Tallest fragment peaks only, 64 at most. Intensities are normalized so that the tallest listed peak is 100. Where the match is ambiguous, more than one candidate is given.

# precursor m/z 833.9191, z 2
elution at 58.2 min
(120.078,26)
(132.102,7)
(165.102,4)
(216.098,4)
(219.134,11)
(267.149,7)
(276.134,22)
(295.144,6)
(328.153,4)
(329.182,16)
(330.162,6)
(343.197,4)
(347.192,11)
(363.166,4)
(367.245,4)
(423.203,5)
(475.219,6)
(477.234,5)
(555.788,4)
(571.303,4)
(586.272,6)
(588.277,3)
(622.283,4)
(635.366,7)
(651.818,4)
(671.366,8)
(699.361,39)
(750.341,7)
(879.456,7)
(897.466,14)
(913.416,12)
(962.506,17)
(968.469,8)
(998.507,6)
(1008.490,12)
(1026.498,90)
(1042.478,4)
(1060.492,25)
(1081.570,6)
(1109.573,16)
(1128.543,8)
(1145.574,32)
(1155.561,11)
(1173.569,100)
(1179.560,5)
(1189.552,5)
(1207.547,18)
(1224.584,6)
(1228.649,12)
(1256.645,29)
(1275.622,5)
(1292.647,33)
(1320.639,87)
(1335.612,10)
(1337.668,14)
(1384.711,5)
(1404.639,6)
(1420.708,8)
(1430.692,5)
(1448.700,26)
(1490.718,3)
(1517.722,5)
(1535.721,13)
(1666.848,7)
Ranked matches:
1. LPRGM(ox)QPTEFFQSL, probability 99%
Modified residues: oxidation on M5; Error: +3.1 ppm; Cleavages seen: 9 of 13; Source protein: Proteasome subunit beta type-8 (PSMB8, P28062); Protein's organism: Homo sapiens; Order not shown by the fragments: L1-R3, G4-M5, P7-T8
Peak annotations: 132.102: y1+ | 219.134: y2+ | 347.192: y3+ | 968.469: y8+ | 367.245: b3+ | 571.303: b5+ | 699.361: b6+ | 897.466: b8+ | 1026.498: b9+ | 1173.569: b10+ | 1320.639: b11+ | 1448.700: b12+ | 1535.721: b13+ | 329.182: y3-H2O+ | 330.162: y3-NH3+ | 477.234: y4-NH3+ | 1179.560: y10-CH4SO+ | 635.366: b6-CH4SO+ | 879.456: b8-H2O+ | 962.506: b9-CH4SO+ | 1008.490: b9-H2O+ | 1109.573: b10-CH4SO+ | 1155.561: b10-H2O+ | 1256.645: b11-CH4SO+ | 651.818: b11-H2O++ | 1430.692: b12-H2O+ | 1517.722: b13-H2O+ | 671.366: a6+ | 998.507: a9+ | 1145.574: a10+ | 1292.647: a11+ | 1420.708: a12+ | 216.098: internal QS | 267.149: internal FF-CO | 276.134: internal FQ | 295.144: internal FF | 363.166: internal FQS | 423.203: internal FFQ | 475.219: internal PTEF | 586.272: internal PRGM(ox)Q | 622.283: internal PTEFF | 750.341: internal PTEFFQ | 120.078: immonium F

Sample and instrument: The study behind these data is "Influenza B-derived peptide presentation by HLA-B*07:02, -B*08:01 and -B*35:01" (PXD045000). Sample origin: Homo sapiens. Sample preparation did not include digestion with a protease. Instrument: Q Exactive.